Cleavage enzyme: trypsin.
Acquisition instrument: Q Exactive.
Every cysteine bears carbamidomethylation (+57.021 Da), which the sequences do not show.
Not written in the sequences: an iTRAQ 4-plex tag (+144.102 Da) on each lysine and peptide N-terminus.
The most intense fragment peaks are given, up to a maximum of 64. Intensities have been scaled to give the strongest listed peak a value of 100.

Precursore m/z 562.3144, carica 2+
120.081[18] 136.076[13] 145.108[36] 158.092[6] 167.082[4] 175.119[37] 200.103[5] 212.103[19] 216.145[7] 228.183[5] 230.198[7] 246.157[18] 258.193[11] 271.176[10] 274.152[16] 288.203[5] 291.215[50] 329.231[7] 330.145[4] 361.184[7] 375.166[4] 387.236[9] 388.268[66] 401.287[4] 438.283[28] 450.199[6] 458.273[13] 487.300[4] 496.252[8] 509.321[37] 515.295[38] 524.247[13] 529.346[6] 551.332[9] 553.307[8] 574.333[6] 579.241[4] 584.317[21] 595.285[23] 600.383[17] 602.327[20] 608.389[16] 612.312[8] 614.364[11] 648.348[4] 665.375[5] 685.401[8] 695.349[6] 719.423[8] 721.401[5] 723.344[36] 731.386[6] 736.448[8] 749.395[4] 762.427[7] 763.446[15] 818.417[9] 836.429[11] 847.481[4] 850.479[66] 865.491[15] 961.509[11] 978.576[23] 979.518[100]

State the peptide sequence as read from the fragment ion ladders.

The precursor appears at m/z 562.3144 with charge 2+; its neutral mass is 1122.614 Da.

Series: y; read from: C-terminus; start: water plus a proton (19.018):
y1 175.119: +156.101 = R
y2 288.203: +113.084 = L/I
y3 401.287: +113.084 = L/I
y4 529.346: +128.059 = Q
y5 600.383: +71.037 = A
y6 763.446: +163.063 = Y
y7 850.479: +87.033 = S
From the final y ion to the whole peptide (MH+): 273.14 = E with the terminal +144.10

Stepping through the b ions from the N-terminus, beginning from a proton (1.007):
b1 274.152: +273.145 = E with the terminal +144.10
b2 361.184: +87.032 = S
b3 524.247: +163.063 = Y
b4 595.285: +71.038 = A
b5 723.344: +128.059 = Q
b6 836.429: +113.085 = L/I
End of the b ladder to MH+ - H2O: 269.18 = a gap that could be L/I + R

The peptide in the match is ESYAQILR, at 1122.616 Da by calculation. The masses do not tell L from I, so that choice is not read from the ladders.

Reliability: almost certain, 99%
Assigned peaks:
| m/z | ion |
|---|---|
| 850.479 | y7 |
| 175.119 | y1 |
| 723.344 | b5 |
| 145.108 | tag ion |
| 595.285 | b4 |
| 246.157 | a1 |
| 600.383 | y5 |
| 274.152 | b1 |
| 763.446 | y6 |
| 524.247 | b3 |
| 136.076 | immonium Y |
| 836.429 | b6 |
| 271.176 | y2-NH3 |
| 818.417 | b6-H2O |
| 496.252 | a3 |
| 553.307 | precursor-H2O++ |
| 361.184 | b2 |
| 158.092 | y1-NH3 |
| 529.346 | y4 |
| 450.199 | int(SYAQ) |
| 695.349 | a5 |
| 288.203 | y2 |
| 401.287 | y3 |